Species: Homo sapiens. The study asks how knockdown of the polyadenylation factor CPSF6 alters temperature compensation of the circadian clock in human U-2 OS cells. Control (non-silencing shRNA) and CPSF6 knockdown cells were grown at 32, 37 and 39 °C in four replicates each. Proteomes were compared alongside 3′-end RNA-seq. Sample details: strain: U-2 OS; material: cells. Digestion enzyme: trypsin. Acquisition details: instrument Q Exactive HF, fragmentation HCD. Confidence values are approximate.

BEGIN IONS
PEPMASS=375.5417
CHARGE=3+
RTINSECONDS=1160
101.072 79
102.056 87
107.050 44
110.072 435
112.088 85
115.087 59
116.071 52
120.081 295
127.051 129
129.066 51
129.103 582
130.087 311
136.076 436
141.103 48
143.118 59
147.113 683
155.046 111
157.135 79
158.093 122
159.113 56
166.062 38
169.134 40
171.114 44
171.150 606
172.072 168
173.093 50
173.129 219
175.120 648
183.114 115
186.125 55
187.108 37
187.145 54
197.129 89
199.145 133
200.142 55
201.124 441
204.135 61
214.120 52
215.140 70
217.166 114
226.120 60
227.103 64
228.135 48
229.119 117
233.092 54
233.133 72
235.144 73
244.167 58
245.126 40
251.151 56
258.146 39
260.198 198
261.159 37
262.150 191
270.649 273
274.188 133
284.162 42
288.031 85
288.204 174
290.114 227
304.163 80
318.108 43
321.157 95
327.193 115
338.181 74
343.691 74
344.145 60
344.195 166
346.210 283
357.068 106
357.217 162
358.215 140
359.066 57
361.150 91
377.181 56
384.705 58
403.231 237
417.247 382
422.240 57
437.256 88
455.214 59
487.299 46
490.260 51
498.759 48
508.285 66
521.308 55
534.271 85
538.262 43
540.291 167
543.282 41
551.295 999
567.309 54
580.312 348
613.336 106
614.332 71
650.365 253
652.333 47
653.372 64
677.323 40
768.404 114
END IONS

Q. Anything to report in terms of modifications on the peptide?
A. No.

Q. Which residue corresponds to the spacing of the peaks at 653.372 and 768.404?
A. The spacing comes out at 115.032. That corresponds to aspartate (D), residue mass 115.027.

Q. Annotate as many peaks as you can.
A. 175.120 -> y1; 110.072 -> imm H; 270.649 -> y4^2; 403.231 -> y3; 540.291 -> y4; 357.217 -> b3; 274.188 -> y2; 158.093 -> y1-NH3; 327.193 -> y5^2; 768.404 -> y6; 102.056 -> imm E; 112.088 -> imm R-NH3; 227.103 -> b2-NH3; 653.372 -> y5; 344.145 -> DID internal; 226.120 -> b2-H2O; 455.214 -> b4-NH3; 384.705 -> y6^2; 498.759 -> y8^2; 284.162 -> b5-H2O^2

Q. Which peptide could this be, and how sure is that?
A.
#1 KDIDIHEVR, probability 0.99

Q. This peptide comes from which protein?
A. Heterogeneous nuclear ribonucleoprotein U (HNRNPU, Q00839), residues 352 to 360.